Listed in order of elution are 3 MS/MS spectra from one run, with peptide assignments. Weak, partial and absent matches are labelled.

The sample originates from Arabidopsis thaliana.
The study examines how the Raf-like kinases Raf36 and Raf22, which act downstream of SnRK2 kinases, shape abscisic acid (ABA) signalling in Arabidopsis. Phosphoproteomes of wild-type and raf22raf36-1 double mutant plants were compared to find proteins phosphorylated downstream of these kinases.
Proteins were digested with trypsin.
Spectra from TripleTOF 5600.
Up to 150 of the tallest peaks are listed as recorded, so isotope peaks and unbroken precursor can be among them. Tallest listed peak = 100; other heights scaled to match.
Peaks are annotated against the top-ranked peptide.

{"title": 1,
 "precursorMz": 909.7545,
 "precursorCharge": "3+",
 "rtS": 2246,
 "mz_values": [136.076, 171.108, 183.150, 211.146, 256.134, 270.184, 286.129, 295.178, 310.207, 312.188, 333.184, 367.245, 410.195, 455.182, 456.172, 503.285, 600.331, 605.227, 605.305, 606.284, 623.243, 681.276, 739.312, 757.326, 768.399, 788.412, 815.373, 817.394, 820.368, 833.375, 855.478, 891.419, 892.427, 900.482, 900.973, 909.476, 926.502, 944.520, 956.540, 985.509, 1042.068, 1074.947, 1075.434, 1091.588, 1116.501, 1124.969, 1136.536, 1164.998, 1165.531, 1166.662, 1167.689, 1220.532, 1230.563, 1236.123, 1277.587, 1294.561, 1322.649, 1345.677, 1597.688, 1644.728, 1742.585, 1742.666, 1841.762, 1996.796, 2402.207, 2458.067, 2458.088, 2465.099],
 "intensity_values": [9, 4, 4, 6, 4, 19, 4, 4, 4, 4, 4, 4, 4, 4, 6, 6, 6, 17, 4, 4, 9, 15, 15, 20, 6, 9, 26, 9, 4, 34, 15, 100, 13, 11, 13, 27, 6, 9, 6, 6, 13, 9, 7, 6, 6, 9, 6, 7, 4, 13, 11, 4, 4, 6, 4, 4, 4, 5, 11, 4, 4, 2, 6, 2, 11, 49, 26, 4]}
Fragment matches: no ion series assigned
Peptide: unassigned

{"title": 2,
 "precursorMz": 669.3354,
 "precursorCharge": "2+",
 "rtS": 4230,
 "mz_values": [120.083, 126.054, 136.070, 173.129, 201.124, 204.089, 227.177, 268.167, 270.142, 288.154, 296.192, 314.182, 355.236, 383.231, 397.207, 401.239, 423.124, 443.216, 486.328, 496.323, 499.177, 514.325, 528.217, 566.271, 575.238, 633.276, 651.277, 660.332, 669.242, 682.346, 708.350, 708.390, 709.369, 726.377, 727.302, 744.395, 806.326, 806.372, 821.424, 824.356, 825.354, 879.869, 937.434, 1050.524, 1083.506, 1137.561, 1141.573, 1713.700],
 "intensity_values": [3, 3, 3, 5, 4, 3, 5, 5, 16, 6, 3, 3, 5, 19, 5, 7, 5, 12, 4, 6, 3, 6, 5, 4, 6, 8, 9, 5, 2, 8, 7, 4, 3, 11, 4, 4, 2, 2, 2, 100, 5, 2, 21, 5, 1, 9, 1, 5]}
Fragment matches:
mz,ion
173.129,a2
201.124,b2
227.177,internal-LL
270.142,b3-H2O
288.154,b3
383.231,b4-H2O
401.239,b4
486.328,a5
496.323,b5-H2O
514.325,b5
660.332,precursor-H2O++
726.377,y7-H3PO4
727.302,y6
824.356,y7
825.354,y7 isotope
937.434,y8
1050.524,y9
1137.561,y10
Peptide: SLSLLPSQTS[Phospho]PK (65%); or SLSLLPS[Phospho]QTSPK (10%); or SLSLLPSQT[Phospho]SPK (10%)
Positional isomers that this scan does not fully resolve.

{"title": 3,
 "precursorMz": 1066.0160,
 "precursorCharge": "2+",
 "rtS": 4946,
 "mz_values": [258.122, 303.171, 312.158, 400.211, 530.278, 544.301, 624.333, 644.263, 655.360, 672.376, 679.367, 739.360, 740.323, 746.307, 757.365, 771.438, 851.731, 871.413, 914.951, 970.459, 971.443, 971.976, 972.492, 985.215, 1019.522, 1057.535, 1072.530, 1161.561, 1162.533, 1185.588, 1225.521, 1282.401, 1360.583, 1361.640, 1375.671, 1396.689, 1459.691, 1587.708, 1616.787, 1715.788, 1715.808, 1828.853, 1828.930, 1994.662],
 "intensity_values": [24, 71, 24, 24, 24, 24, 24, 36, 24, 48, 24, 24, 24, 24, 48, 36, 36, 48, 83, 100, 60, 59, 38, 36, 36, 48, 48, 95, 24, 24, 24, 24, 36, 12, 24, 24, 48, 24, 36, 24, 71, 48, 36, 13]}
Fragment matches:
mz,ion
303.171,y3
312.158,b3-H2O
544.301,y5
672.376,y6
739.360,b7-H2O
757.365,b7
771.438,y7
871.413,b8
1161.561,y10
1360.583,b12
1459.691,b13
1587.708,b14
1616.787,y14
1715.788,b15
1828.853,b16
Peptide: DTLGQEINVTC[Carbamidomethyl]EVQQLLGN (99%)